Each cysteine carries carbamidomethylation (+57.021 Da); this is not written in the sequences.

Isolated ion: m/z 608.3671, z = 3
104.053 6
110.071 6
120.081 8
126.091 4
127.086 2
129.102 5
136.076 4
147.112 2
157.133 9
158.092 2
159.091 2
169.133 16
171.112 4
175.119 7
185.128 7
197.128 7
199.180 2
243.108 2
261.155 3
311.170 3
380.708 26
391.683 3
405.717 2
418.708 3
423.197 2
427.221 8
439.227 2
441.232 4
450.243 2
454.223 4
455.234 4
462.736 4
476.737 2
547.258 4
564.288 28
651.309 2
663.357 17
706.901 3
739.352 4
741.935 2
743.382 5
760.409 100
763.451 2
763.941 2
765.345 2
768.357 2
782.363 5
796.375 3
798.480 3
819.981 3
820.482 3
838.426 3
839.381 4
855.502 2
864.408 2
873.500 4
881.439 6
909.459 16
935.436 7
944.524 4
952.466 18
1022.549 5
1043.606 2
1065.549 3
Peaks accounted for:
| m/z | ion |
|---|---|
| 129.102 | y1-H2O |
| 147.112 | y1 |
| 157.133 | a2 |
| 185.128 | b2 |
| 261.155 | y2 |
| 706.901 | y13++ |
| 819.981 | y15++ |
| 820.482 | y15++ iso1 |
| 855.502 | y16++ |
Top hit: IALIGRPNVGK[+43.0058]SSLLNK
Confidence in the match: less likely
Alternative assignments: none close

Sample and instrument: The analysed material came from Streptomyces coelicolor. Sample details: strain: M145; material: mycelium cells; medium: TSB with 50 mM glucose; time: log phase, 2 days. Protein digestion was performed with trypsin. Setup: Q Exactive HF-X, HCD.